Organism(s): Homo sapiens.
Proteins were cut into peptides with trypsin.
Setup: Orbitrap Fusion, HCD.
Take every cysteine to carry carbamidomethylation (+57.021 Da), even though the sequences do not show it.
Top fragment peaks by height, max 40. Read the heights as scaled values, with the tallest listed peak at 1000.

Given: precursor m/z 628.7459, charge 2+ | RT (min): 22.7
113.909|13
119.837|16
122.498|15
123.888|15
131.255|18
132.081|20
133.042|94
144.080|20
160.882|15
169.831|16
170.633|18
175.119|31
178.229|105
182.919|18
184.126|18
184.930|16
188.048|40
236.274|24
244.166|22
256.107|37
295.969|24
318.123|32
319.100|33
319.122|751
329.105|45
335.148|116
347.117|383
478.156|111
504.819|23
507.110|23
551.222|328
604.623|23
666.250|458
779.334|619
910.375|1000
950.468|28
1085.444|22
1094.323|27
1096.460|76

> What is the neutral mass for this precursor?
Taking the proton mass 1.00728 off the m/z and then multiplying by 2 gives 1255.477 Da.

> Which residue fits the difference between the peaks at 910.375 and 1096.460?
The residue mass of tryptophan (W) is 186.079, which matches the gap of 186.085.

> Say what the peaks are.
- 133.042: a1
- 175.119: y1
- 318.123: y2-NH3
- 319.122: a2
- 329.105: b2-H2O
- 335.148: y2
- 347.117: b2
- 478.156: b3
- 551.222: y4
- 666.250: y5
- 779.334: y6
- 910.375: y7
- 1096.460: y8

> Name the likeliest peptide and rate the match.
- CWMIDSECR - 0.99

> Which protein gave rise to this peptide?
Receptor tyrosine-protein kinase erbB-2 (ERBB2, P04626), residues 958 to 966.